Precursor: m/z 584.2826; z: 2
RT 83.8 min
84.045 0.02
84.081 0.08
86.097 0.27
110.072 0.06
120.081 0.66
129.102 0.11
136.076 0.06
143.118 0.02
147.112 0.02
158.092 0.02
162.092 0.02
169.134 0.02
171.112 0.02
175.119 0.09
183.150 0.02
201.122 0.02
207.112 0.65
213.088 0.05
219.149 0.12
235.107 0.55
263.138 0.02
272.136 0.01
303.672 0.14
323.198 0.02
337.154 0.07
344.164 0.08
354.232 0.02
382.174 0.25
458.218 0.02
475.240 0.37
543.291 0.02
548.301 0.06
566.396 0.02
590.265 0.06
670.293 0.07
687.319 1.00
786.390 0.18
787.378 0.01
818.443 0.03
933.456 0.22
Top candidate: SFFVPDWNR
Match confidence: confident
Mods: none
Theoretical neutral mass: 1166.5509 Da
Precursor error: -0.2 ppm
Matched intensity: 78%
Order taken from the database: S1-F2, W7-N8
Annotation: 175.119 y1; 475.240 y3; 590.265 y4; 687.319 y5; 344.164 y5++; 786.390 y6; 933.456 y7; 235.107 b2; 382.174 b3; 158.092 y1-NH3; 272.136 y2-NH3; 458.218 y3-NH3; 670.293 y5-NH3; 207.112 a2; 213.088 int. PD; 120.081 immonium F

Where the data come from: Origin (species): Streptococcus mutans serotype C. Conditions of this sample: material: cytoplasmic membrane; medium: Terleckyj defined medium; genotype: wild type. Protein cleavage by trypsin. Mass spectrometer: Q Exactive HF.